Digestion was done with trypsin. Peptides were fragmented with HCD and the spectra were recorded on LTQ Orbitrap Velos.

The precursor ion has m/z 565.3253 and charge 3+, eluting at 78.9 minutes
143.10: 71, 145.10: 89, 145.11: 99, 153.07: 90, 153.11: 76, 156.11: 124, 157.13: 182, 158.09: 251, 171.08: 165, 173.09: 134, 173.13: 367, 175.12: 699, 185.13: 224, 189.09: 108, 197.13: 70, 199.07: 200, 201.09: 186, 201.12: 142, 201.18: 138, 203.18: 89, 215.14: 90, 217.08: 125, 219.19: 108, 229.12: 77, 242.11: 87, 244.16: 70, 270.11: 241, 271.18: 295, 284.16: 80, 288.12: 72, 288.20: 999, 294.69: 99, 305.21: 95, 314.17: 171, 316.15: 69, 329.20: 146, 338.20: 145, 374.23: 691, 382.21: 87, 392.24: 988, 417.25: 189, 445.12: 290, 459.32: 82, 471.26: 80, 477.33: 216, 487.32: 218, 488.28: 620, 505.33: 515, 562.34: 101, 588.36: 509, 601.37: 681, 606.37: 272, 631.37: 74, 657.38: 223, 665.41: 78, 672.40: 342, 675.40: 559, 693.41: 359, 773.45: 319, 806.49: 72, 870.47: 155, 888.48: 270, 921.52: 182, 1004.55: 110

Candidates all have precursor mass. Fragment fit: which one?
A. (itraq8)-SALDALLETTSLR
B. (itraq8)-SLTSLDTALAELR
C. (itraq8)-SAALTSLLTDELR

Choice B ((itraq8)-SLTSLDTALAELR).

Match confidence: 99%
Peak labels:
y1	175.12
y2	288.20
y3	417.25
y4	488.28
y5	601.37
y6	672.40
y7	773.45
y8	888.48
b1	392.24
b2	505.33
b3	606.37
b4	693.41
b5	806.49
b6	921.52
y1-17	158.09
y2-17	271.18
y4-17	471.26
y8-18	870.47
b2-18	487.32
b3-18	588.36
b4-18	675.40
b7-18	1004.55
a2	477.33
a4	665.41
internal-TA-28	145.10
internal-AL-28	157.13
internal-TS-18	171.08
internal-TA	173.09
internal-SL-28	173.13
internal-AL	185.13
internal-TS	189.09
internal-LT-18	197.13
internal-DT-18	199.07
internal-AE	201.09
internal-SL	201.12
internal-LT	215.14
internal-DT	217.08
internal-LD	229.12
internal-DTA-18	270.11
internal-DTA	288.12
internal-LAE	314.17
internal-SLD	316.15
intact tag	305.21